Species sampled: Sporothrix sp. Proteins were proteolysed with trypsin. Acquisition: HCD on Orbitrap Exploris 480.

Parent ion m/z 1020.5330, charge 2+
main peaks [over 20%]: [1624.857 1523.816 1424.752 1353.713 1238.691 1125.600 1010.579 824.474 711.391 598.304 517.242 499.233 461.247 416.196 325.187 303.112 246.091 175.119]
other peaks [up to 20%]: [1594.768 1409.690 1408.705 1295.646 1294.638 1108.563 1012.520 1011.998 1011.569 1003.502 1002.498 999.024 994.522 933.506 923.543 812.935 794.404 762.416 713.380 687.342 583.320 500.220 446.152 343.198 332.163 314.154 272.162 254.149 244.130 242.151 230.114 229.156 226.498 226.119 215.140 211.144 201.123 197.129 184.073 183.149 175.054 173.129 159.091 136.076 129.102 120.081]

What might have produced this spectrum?
1. [Carbamyl]-MAGLTVADLDSVILHGGATR, 90%

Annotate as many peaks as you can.
ion	m/z
internal-TV-CO	173.129
b1	175.054
y1	175.119
internal-LT-H2O	197.129
internal-TV	201.123
internal-LT	215.140
internal-GAT	230.114
internal-AGL	242.151
b2	246.091
internal-GLT-H2O	254.149
internal-GLT	272.162
b3	303.112
internal-AGLT	343.198
b4	416.196
y5	461.247
b5-H2O	499.233
b5	517.242
y6	598.304
b7	687.342
y7	711.391
y15(2+)	762.416
y16(2+)	812.935
y8	824.474
y9	923.543
y19(2+)	933.506
y10	1010.579
y11-NH3	1108.563
y11	1125.600
y12	1238.691
y13	1353.713
y14	1424.752
y15	1523.816
y16	1624.857

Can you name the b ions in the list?
b1, b2, b3, b4, b5 and b7.

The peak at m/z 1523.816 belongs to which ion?
Ion y15 is the peak at m/z 1523.816: the last 15 residues (VADLDSVILHGGATR), charge 1+.

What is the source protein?
Lumenal Hsp70 protein (LHS1, A0ABP0BPX8, Sporothrix eucalyptigena), residues 391 to 410.